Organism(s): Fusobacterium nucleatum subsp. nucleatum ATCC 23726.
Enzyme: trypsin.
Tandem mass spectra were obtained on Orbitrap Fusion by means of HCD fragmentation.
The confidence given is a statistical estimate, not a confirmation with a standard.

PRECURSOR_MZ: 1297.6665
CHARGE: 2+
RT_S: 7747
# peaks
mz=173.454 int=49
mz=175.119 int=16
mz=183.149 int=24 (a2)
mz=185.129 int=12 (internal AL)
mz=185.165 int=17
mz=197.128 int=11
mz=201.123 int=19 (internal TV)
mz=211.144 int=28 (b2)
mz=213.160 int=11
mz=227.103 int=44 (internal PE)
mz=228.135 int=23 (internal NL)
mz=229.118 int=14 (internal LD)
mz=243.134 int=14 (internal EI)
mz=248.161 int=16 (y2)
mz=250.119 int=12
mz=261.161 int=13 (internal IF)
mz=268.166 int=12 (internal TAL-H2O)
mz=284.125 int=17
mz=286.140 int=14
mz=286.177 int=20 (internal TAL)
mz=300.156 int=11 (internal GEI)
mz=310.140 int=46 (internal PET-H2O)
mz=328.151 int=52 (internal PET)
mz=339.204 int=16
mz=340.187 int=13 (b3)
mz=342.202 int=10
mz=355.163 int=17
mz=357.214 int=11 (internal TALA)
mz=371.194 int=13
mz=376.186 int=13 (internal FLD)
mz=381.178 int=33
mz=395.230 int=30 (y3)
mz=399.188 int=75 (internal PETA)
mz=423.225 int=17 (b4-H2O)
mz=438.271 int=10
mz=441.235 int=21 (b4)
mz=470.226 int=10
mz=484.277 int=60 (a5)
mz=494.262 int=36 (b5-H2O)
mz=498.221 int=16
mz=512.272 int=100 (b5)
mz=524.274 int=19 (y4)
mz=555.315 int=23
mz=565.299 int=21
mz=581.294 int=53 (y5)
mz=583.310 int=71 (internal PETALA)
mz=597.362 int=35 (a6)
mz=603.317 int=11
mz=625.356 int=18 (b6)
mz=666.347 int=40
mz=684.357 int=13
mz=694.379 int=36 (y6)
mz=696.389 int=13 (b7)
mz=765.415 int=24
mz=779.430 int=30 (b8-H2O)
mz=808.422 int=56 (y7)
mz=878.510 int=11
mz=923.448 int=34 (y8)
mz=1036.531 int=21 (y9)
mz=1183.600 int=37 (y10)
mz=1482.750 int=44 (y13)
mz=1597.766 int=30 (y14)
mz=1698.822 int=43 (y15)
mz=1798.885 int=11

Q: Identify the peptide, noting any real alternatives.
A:
1. IPETALATVTN(deam)GEIFLDNLGEFTK [0.99]

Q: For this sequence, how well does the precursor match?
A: Against the calculated m/z of 1297.6654, the error is +0.8 ppm.